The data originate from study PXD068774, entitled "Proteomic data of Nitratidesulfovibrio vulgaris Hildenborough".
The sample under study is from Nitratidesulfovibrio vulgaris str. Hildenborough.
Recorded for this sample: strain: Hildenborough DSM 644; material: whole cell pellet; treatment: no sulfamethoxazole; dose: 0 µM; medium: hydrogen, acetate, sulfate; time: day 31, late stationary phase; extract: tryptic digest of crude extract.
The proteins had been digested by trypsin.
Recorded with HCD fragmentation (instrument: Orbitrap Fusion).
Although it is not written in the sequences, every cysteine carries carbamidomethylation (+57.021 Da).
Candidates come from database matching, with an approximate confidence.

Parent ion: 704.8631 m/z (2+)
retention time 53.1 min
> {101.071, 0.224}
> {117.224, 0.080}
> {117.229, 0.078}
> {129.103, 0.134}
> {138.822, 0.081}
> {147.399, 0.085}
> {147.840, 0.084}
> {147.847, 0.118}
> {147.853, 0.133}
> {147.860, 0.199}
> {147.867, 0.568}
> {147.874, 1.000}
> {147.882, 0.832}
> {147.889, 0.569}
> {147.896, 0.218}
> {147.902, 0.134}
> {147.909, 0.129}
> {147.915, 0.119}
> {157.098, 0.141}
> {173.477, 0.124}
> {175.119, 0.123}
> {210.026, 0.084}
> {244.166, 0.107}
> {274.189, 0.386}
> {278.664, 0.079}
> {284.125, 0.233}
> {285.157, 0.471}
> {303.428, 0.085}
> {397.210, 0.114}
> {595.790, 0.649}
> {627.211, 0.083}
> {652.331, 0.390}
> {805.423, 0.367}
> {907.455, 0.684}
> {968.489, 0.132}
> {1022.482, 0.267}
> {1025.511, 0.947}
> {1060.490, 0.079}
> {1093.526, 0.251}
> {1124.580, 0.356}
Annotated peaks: {"175.119": "y1", "274.189": "y2", "805.423": "y7", "968.489": "y8", "1025.511": "y9", "1124.580": "y10", "157.098": "b2", "285.157": "b3", "129.103": "a2", "101.071": "imm. Q"}
Call: GVQVGYVGPYDVR (firm)
Theoretical neutral mass: 1407.7147 Da
Share of listed intensity explained: 30%
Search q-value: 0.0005
Protein match: histidine kinase (DVU_2962, Q726Z4)
Residues: 133-145
Protein's organism: Nitratidesulfovibrio vulgaris